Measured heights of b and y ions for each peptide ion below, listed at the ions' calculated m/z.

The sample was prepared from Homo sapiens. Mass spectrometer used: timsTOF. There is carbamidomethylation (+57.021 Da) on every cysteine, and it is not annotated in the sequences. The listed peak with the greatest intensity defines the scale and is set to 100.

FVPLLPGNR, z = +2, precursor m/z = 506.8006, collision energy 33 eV
346.18 29 y3
443.24 100 y4
556.32 94 y5
669.40 81 y6
766.46 82 y7

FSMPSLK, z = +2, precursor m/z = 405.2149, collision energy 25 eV
260.20 91 y2
347.23 53 y3
444.28 62 y4
575.32 65 y5
662.35 100 y6

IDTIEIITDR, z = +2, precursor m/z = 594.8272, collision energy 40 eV
330.17 25 b3
391.19 23 y3
504.28 41 y4
617.36 54 y5
746.40 100 y6
859.49 40 y7
960.54 24 y8
1014.54 24 b9
1075.56 34 y9

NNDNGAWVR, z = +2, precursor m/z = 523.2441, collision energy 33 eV
460.27 33 y3
531.30 86 y4
588.33 100 y5
702.37 70 y6
817.40 45 y7

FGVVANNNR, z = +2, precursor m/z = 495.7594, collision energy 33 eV
289.16 47 y2
517.25 37 y4
588.28 100 y5
687.35 75 y6
786.42 70 y7
843.44 44 y8

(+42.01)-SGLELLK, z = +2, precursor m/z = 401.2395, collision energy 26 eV
260.20 100 y2
300.16 60 b3
373.28 85 y3
429.20 65 b4
502.32 89 y4
615.41 94 y5
672.43 90 y6

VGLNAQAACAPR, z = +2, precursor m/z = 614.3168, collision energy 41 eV
503.24 45 y4
574.28 72 y5
645.31 27 y6
773.37 100 y7
844.41 46 y8
958.45 48 y9
1128.56 29 y11

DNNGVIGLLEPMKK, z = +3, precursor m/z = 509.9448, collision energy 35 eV
230.08 66 b2
275.21 40 y2
401.14 81 b4
406.25 100 y3
503.30 37 y4
632.34 34 y5
670.32 41 b7
745.43 25 y6
858.51 27 y7
915.53 53 y8
1028.62 13 y9

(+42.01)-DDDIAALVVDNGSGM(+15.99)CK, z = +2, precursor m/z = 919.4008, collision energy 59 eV
273.07 23 b2
307.14 21 y2
388.10 34 b3
454.18 16 y3
501.18 100 b4
511.20 6 y4
572.22 54 b5
598.23 16 y5
643.26 33 b6
655.25 27 y6
756.34 21 b7
769.30 24 y7
884.32 27 y8
983.39 18 y9
1082.46 5 y10
1266.58 5 y12
1337.62 12 y13

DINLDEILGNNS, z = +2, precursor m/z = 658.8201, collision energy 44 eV
220.09 41 y2
343.16 100 b3
456.25 51 b4
571.27 43 b5
700.31 46 b6
813.40 19 b7

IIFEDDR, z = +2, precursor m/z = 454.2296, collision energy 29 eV
290.15 44 y2
405.17 46 y3
534.22 35 y4
681.28 100 y5
794.37 34 y6

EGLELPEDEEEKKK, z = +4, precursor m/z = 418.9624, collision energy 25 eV
266.68 100 y4²⁺
403.30 73 y3
517.75 68 y8²⁺
566.28 57 y9²⁺
661.39 37 y5
772.40 53 y13²⁺
905.46 52 y7
1034.50 31 y8